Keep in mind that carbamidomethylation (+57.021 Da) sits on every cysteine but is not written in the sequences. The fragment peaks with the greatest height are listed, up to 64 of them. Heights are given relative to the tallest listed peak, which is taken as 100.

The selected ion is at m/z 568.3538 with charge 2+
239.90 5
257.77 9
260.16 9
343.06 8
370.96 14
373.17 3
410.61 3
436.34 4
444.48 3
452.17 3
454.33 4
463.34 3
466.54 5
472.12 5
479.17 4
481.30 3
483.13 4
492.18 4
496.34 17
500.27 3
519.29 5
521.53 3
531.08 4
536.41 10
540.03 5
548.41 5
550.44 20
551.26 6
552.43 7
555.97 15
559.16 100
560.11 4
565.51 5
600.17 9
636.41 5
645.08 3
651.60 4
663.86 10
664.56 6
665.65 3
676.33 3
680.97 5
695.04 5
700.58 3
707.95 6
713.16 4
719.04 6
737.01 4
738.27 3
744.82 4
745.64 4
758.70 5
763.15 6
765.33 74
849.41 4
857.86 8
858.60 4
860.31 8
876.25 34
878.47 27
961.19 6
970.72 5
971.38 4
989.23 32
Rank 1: GSLLTQYLLK
Est. probability: 99%
PTMs: none; Formula: C53H90N12O15; Calculated monoisotopic mass: 1134.6649 Da; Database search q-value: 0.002
Peak assignments: 260.16: y2 +LK, 373.17: y3 +L, 536.41: y4 +Y, 765.33: y6 +TQ, 878.47: y7 +L, 496.34: y8++ +L, 257.77: b3 +GSL, 370.96: b4 +L, 472.12: b5 +T, 600.17: b6 +Q, 763.15: b7 +Y, 876.25: b8 +L, 989.23: b9 +L, 860.31: y7-H2O, 239.90: b3-H2O, 971.38: b9-H2O, 343.06: a4, 559.16: precursor-H2O++

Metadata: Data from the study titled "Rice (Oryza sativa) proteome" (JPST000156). organism=Oryza sativa. Experimental condition: material: undifferentiated cultured cells; extract: tryptic digest; fraction: SCX fraction 5. The digestion used trypsin. Acquisition was done on LTQ Orbitrap. Fragment masses are of low resolution, good to about 0.5 m/z.